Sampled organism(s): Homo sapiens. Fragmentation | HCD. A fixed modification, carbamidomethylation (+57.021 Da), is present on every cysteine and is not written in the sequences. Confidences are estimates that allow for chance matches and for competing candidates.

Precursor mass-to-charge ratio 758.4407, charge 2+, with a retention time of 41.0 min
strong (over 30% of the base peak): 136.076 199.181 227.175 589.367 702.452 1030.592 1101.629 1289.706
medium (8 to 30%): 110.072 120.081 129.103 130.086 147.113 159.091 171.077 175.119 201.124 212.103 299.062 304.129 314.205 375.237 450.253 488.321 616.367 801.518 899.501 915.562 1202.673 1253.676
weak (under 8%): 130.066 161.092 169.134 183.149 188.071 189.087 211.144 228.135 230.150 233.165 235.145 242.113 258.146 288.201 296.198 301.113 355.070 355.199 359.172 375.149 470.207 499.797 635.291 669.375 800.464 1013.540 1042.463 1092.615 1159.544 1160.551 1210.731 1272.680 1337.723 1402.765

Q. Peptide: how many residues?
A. 14 residues long.

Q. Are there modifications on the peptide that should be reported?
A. No, none to report.

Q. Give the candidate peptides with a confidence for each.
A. ILSTADNVLTLSLR
Probability: 99%

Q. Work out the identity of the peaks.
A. int ST-CO at 161.092, int ST-H2O at 171.077, y1 at 175.119, int ST at 189.087, a2 at 199.181, int LS at 201.124, b2 at 227.175, y2 at 288.201, b3-H2O at 296.198, int ADN at 301.113, b3 at 314.205, int STAD at 375.149, y3 at 375.237, y4 at 488.321, y5 at 589.367, y6 at 702.452, y7 at 801.518, y8 at 915.562, y9 at 1030.592, y10 at 1101.629, y11 at 1202.673, y12-NH3 at 1272.680, y12 at 1289.706

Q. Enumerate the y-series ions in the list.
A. y1, y2, y3, y4, y5, y6, y7, y8, y9, y10, y11 and y12.

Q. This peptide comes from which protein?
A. Protein RRP5 homolog (PDCD11, Q14690), residues 1285 to 1298.